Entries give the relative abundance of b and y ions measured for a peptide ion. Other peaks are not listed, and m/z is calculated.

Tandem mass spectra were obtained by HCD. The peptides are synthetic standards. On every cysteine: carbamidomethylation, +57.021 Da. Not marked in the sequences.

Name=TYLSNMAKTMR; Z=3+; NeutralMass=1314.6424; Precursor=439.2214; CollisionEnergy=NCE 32
1. 175.119 / 59 = y1
2. 265.118 / 24 = b2
3. 306.159 / 10 = y2
4. 369.193 / 17 = y6^2+
5. 407.207 / 41 = y3
6. 426.215 / 32 = y7^2+
7. 469.731 / 100 = y8^2+
8. 526.273 / 80 = y9^2+
9. 535.302 / 49 = y4
10. 606.339 / 80 = y5
11. 607.805 / 7 = y10^2+
12. 737.380 / 39 = y6
13. 851.423 / 34 = y7
14. 938.455 / 46 = y8
END

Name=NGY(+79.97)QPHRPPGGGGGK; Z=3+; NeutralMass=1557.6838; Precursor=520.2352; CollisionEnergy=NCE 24
1. 172.072 / 12 = b2
2. 313.666 / 14 = y8^2+
3. 391.717 / 31 = y9^2+
4. 415.101 / 16 = b3
5. 460.246 / 10 = y10^2+
6. 467.190 / 16 = b7^2+
7. 508.773 / 100 = y11^2+
8. 543.160 / 17 = b4
9. 572.802 / 32 = y12^2+
10. 626.326 / 25 = y8
11. 694.317 / 52 = y13^2+
12. 706.796 / 3 = b14^2+
13. 722.828 / 71 = y14^2+
14. 777.272 / 4 = b6
END

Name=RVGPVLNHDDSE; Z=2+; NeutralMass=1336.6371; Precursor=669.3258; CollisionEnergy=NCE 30
1. 148.060 / 2 = y1
2. 235.092 / 7 = y2
3. 256.177 / 6 = b2
4. 313.198 / 4 = b3
5. 350.119 / 1 = y3
6. 437.256 / 16 = b8^2+
7. 465.146 / 3 = y4
8. 494.770 / 65 = b9^2+
9. 509.319 / 18 = b5
10. 552.283 / 100 = b10^2+
11. 595.799 / 47 = b11^2+
12. 602.205 / 21 = y5
13. 622.404 / 30 = b6
14. 716.248 / 14 = y6
15. 736.446 / 44 = b7
16. 829.332 / 7 = y7
17. 873.505 / 13 = b8
18. 988.532 / 2 = b9
19. 1082.475 / 4 = y10
END

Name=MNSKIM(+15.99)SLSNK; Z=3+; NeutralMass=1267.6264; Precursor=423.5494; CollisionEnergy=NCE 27
1. 147.113 / 23 = y1
2. 261.156 / 20 = y2
3. 348.188 / 57 = y3
4. 361.172 / 4 = b6^2+
5. 404.715 / 4 = y7^2+
6. 461.218 / 10 = b4
7. 461.272 / 18 = y4
8. 468.763 / 7 = y8^2+
9. 512.279 / 22 = y9^2+
10. 548.304 / 100 = y5
11. 569.300 / 46 = y10^2+
12. 574.302 / 17 = b5
13. 695.339 / 38 = y6
14. 808.423 / 33 = y7
15. 921.453 / 2 = b8
END

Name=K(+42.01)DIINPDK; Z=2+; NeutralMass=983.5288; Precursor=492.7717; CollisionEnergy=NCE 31
1. 147.113 / 18 = y1
2. 262.140 / 14 = y2
3. 286.140 / 71 = b2
4. 359.193 / 100 = y3
5. 399.224 / 55 = b3
6. 473.235 / 46 = y4
7. 512.308 / 7 = b4
8. 586.320 / 37 = y5
9. 626.351 / 10 = b5
10. 699.404 / 50 = y6
11. 814.430 / 53 = y7
END

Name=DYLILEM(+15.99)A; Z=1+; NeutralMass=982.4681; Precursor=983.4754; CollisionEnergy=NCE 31
1. 237.090 / 37 = y2
2. 279.098 / 57 = b2
3. 366.133 / 11 = y3
4. 392.182 / 100 = b3
5. 479.217 / 13 = y4
6. 505.266 / 35 = b4
7. 592.301 / 3 = y5
8. 618.350 / 4 = b5
9. 747.392 / 3 = b6
END

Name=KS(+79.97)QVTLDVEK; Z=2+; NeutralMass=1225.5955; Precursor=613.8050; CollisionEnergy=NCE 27
1. 147.113 / 90 = y1
2. 276.155 / 68 = y2
3. 296.101 / 25 = b2
4. 375.224 / 100 = y3
5. 426.697 / 3 = b7^2+
6. 490.251 / 50 = y4
7. 523.228 / 10 = b4
8. 603.335 / 35 = y5
9. 624.275 / 3 = b5
10. 704.383 / 93 = y6
11. 737.359 / 15 = b6
12. 803.451 / 47 = y7
13. 852.386 / 58 = b7
14. 931.509 / 65 = y8
15. 951.455 / 18 = b8
16. 1080.497 / 25 = b9
17. 1098.508 / 45 = y9
END

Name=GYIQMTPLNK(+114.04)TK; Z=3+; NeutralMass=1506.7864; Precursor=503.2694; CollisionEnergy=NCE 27
1. 147.113 / 8 = y1
2. 221.092 / 34 = b2
3. 248.160 / 12 = y2
4. 302.674 / 2 = y4^2+
5. 334.176 / 16 = b3
6. 407.743 / 79 = y6^2+
7. 458.267 / 19 = y7^2+
8. 462.235 / 11 = b4
9. 490.298 / 22 = y3
10. 523.787 / 8 = y8^2+
11. 587.816 / 11 = y9^2+
12. 593.275 / 10 = b5
13. 604.341 / 76 = y4
14. 644.358 / 15 = y10^2+
15. 694.323 / 11 = b6
16. 717.425 / 18 = y5
17. 791.376 / 2 = b7
18. 814.478 / 100 = y6
19. 904.460 / 1 = b8
20. 915.526 / 26 = y7
21. 1046.566 / 27 = y8
END

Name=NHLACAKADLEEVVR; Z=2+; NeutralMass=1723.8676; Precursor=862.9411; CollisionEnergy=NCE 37
1. 175.119 / 19 = y1
2. 252.109 / 100 = b2
3. 274.187 / 4 = y2
4. 365.193 / 41 = b3
5. 373.256 / 9 = y3
6. 436.230 / 12 = b4
7. 502.298 / 11 = y4
8. 596.261 / 2 = b5
9. 631.341 / 5 = y5
10. 645.330 / 2 = y11^2+
11. 667.298 / 2 = b6
12. 680.848 / 3 = y12^2+
13. 737.390 / 4 = y13^2+
14. 744.425 / 35 = y6
15. 795.393 / 1 = b7
16. 805.920 / 4 = y14^2+
17. 859.452 / 12 = y7
18. 930.489 / 28 = y8
19. 1058.584 / 18 = y9
20. 1129.621 / 21 = y10
21. 1289.652 / 26 = y11
22. 1360.689 / 44 = y12
23. 1473.773 / 16 = y13
END

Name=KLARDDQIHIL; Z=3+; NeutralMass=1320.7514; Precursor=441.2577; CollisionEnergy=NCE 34
1. 132.102 / 49 = y1
2. 242.186 / 6 = b2
3. 245.186 / 68 = y2
4. 292.679 / 3 = b5^2+
5. 350.193 / 12 = b6^2+
6. 382.245 / 31 = y3
7. 414.222 / 48 = b7^2+
8. 470.764 / 40 = b8^2+
9. 495.329 / 2 = y4
10. 539.294 / 100 = b9^2+
11. 540.793 / 48 = y9^2+
12. 584.352 / 2 = b5
13. 595.836 / 3 = b10^2+
14. 597.336 / 49 = y10^2+
15. 827.437 / 31 = b7
16. 940.521 / 48 = b8
END

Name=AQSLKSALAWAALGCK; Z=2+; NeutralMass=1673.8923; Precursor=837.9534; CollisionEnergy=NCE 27
1. 147.113 / 40 = y1
2. 200.103 / 40 = b2
3. 287.135 / 39 = b3
4. 307.143 / 19 = y2
5. 364.165 / 41 = y3
6. 400.219 / 11 = b4
7. 477.249 / 29 = y4
8. 528.314 / 12 = b5
9. 548.286 / 33 = y5
10. 564.314 / 13 = b11^2+
11. 615.346 / 20 = b6
12. 619.323 / 37 = y6
13. 638.348 / 24 = y12^2+
14. 686.383 / 12 = b7
15. 738.406 / 21 = y14^2+
16. 799.467 / 13 = b8
17. 802.435 / 10 = y15^2+
18. 805.403 / 32 = y7
19. 870.504 / 12 = b9
20. 876.440 / 48 = y8
21. 989.524 / 28 = y9
22. 1056.584 / 10 = b10
23. 1060.561 / 36 = y10
24. 1147.593 / 100 = y11
25. 1275.688 / 41 = y12
26. 1311.742 / 18 = b13
27. 1475.804 / 22 = y14
END

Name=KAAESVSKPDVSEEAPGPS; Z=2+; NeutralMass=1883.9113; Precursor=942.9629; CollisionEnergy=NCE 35
1. 200.139 / 2 = b2
2. 203.103 / 89 = y2
3. 260.124 / 35 = y3
4. 271.176 / 2 = b3
5. 357.177 / 100 = y4
6. 400.219 / 4 = b4
7. 428.214 / 11 = y5
8. 487.251 / 4 = b5
9. 586.320 / 9 = b6
10. 673.352 / 5 = b7
11. 729.360 / 2 = b14^2+
12. 764.878 / 2 = b15^2+
13. 801.446 / 12 = b8
14. 1013.526 / 2 = b10
15. 1112.595 / 2 = b11
END

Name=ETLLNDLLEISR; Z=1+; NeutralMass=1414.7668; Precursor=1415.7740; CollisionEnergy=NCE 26
1. 175.119 / 11 = y1
2. 262.151 / 4 = y2
3. 375.235 / 22 = y3
4. 504.278 / 3 = y4
5. 617.362 / 3 = y5
6. 686.336 / 3 = b6
7. 730.446 / 100 = y6
8. 799.420 / 3 = b7
9. 845.473 / 6 = y7
10. 912.504 / 3 = b8
11. 959.516 / 2 = y8
12. 1041.546 / 9 = b9
13. 1154.630 / 4 = b10
14. 1286.731 / 19 = y11
END

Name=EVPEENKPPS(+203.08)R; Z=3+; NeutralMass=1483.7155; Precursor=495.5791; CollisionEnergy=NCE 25
1. 229.118 / 13 = b2
2. 330.172 / 9 = y4^2+
3. 451.241 / 2 = y6^2+
4. 515.762 / 7 = y7^2+
5. 562.283 / 2 = y3
6. 580.283 / 9 = y8^2+
7. 628.810 / 100 = y9^2+
8. 659.336 / 13 = y4
END